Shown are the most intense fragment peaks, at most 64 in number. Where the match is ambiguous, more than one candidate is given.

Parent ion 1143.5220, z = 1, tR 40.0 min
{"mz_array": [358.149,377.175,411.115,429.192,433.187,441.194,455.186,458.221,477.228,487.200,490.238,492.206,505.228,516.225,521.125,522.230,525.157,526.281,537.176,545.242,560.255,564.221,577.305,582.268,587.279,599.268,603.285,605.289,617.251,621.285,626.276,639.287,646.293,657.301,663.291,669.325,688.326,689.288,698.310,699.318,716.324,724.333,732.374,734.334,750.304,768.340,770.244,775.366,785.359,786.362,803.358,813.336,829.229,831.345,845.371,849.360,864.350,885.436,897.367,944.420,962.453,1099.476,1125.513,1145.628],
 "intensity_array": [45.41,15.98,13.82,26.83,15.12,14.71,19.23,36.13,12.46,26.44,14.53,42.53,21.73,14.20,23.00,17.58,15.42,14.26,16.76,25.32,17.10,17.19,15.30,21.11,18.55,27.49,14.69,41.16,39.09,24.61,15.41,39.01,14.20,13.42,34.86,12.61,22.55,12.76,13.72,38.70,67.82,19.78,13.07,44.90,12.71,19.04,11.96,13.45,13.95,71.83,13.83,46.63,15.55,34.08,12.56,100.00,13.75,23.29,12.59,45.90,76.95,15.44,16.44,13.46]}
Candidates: {"EEVFGTADLY": 0.99}
Modifications: none
Elemental formula: C52H74N10O19
Theoretical neutral mass: 1142.5132 Da
Explained intensity: 44%
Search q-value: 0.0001
Observed mass: 1142.515 Da
Assignments: 582.268 -> y5, 639.287 -> y6, 786.362 -> y7, 885.436 -> y8, 358.149 -> b3, 505.228 -> b4, 663.291 -> b6, 734.334 -> b7, 849.360 -> b8, 962.453 -> b9, 621.285 -> y6-H2O, 768.340 -> y7-H2O, 716.324 -> b7-H2O, 831.345 -> b8-H2O, 944.420 -> b9-H2O, 477.228 -> a4, 1125.513 -> p-H2O, 377.175 -> FGTA internal

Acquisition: This one is from Homo sapiens. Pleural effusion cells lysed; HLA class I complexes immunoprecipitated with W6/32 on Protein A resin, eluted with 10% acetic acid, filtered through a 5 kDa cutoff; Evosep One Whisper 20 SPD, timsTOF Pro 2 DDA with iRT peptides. Experimental condition: material: pleural effusion cells; clinical group: epithelioid malignant pleural mesothelioma; extract: HLA class I peptides (W6/32 immunoprecipitation). Digestion enzyme: none used. Spectrometer: Bruker Daltonics timsTOF series.